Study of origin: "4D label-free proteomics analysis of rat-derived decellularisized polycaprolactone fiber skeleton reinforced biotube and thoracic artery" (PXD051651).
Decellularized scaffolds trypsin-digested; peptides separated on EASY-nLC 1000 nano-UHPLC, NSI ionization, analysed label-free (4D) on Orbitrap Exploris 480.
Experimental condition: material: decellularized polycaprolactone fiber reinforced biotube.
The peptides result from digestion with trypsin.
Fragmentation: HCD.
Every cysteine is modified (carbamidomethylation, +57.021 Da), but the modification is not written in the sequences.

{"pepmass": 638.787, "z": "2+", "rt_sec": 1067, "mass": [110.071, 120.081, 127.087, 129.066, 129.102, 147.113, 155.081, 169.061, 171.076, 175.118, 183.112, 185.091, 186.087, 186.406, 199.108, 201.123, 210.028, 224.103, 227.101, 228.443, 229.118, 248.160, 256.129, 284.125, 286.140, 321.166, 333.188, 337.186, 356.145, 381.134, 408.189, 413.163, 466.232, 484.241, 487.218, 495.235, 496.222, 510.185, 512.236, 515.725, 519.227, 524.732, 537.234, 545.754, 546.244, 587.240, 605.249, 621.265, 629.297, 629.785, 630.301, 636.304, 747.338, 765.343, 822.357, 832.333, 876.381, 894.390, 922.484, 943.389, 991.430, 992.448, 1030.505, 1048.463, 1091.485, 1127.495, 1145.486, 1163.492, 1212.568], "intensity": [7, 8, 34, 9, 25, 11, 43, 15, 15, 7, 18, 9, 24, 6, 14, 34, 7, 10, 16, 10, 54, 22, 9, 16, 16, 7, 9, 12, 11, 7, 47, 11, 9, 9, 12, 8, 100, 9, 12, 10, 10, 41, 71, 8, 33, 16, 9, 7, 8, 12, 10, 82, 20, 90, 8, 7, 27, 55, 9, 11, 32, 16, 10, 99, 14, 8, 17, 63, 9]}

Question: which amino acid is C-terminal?
The residue is lysine (K).

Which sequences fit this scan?
1. LDGPEEVECTK (near certain, 99%)

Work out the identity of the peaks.
147.113 [y1] | 248.160 [y2] | 408.189 [y3] | 537.234 [y4] | 636.304 [y5] | 765.343 [y6] | 894.390 [y7] | 991.430 [y8] | 496.222 [y8^2+] | 1048.463 [y9] | 524.732 [y9^2+] | 1163.492 [y10] | 229.118 [b2] | 286.140 [b3] | 512.236 [b5] | 129.102 [y1-H2O] | 519.227 [y4-H2O] | 747.338 [y6-H2O] | 876.381 [y7-H2O] | 487.218 [y8-H2O^2+] | 515.725 [y9-H2O^2+] | 1145.486 [y10-H2O] | 201.123 [a2] | 484.241 [a5] | 629.785 [parent-H2O^2+] | 127.087 [int. GP-CO] | 155.081 [int. GP] | 199.108 [int. PE-CO] | 227.101 [int. PE] | 284.125 [int. GPE] | 356.145 [int. PEE] | 413.163 [int. GPEE]

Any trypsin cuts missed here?
Count: 0.

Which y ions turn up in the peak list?
y1, y2, y3, y4, y5, y6, y7, y8, y9 and y10.

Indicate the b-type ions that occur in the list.
b2, b3 and b5.

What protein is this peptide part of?
Beta-2-glycoprotein 1 (Apoh, P26644), residues 192 to 202.